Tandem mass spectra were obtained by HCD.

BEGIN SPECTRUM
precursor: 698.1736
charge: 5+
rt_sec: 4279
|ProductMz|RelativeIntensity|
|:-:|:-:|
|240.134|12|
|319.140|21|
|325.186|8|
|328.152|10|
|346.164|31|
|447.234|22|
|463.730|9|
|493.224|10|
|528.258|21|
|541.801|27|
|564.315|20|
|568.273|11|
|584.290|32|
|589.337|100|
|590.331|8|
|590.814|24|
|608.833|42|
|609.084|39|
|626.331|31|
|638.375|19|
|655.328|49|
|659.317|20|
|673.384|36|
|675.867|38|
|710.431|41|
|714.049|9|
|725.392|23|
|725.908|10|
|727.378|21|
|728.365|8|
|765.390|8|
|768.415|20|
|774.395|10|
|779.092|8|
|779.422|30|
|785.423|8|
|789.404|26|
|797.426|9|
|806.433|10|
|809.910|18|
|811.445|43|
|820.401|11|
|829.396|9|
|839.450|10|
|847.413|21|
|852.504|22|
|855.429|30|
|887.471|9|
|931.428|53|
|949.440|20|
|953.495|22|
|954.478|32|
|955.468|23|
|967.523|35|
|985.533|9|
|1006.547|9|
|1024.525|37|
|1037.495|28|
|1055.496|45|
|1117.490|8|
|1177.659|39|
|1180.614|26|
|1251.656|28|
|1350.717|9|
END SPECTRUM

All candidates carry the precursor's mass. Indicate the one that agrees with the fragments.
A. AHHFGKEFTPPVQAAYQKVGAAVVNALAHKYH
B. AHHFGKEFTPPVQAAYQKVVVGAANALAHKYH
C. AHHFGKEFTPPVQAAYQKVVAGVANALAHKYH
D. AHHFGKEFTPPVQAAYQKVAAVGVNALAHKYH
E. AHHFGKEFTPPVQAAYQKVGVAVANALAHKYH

The answer is C, AHHFGKEFTPPVQAAYQKVVAGVANALAHKYH.

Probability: 90%
Ions assigned:
- 319.140: y2
- 325.186: internal-PVQ
- 328.152: b3-H2O
- 346.164: b3
- 447.234: y3
- 493.224: b4
- 528.258: b9²⁺
- 564.315: internal-PPVQAA
- 568.273: b10-NH3²⁺
- 584.290: y4
- 590.814: y11²⁺
- 626.331: y12²⁺
- 655.328: y5
- 675.867: y13²⁺
- 725.392: y14²⁺
- 765.390: b14-H2O²⁺
- 768.415: y6
- 774.395: b14²⁺
- 779.092: y22³⁺
- 809.910: b15²⁺
- 811.445: y23³⁺
- 839.450: y7
- 953.495: y8
- 955.468: b17²⁺
- 1024.525: y9
- 1037.495: b9-H2O
- 1055.496: b9
- 1180.614: y11
- 1251.656: y12
- 1350.717: y13